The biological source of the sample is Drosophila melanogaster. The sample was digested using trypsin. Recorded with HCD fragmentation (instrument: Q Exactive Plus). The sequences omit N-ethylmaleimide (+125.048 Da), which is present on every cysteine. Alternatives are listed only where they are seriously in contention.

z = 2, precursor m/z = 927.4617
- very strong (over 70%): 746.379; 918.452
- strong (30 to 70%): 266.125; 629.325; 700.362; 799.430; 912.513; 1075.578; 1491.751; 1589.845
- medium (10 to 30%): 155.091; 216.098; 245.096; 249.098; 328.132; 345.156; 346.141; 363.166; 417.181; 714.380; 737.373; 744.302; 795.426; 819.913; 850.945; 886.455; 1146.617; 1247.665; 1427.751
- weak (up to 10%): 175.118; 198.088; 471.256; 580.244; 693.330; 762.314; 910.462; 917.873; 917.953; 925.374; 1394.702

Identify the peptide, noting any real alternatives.
QSFPM(+15.99)TAYIVAGTQASR(+10.01)
Estimated confidence: secure, 99%

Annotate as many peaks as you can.
- 471.256: y4
- 629.325: y6
- 700.362: y7
- 799.430: y8
- 912.513: y9
- 1075.578: y10
- 1146.617: y11
- 1247.665: y12
- 1394.702: y13
- 1491.751: y14
- 746.379: y14^2
- 819.913: y15^2
- 216.098: b2
- 363.166: b3
- 1427.751: y14-64
- 714.380: y14-64^2
- 737.373: y14-18^2
- 198.088: b2-18
- 345.156: b3-18
- 346.141: b3-17
- 762.314: b7-17
- 925.374: b8-17
- 918.452: precursor-18^2
- 245.096: internal-PM(+15.99)
- 417.181: internal-PM(+15.99)TA
- 580.244: internal-PM(+15.99)TAY
- 693.330: internal-PM(+15.99)TAYI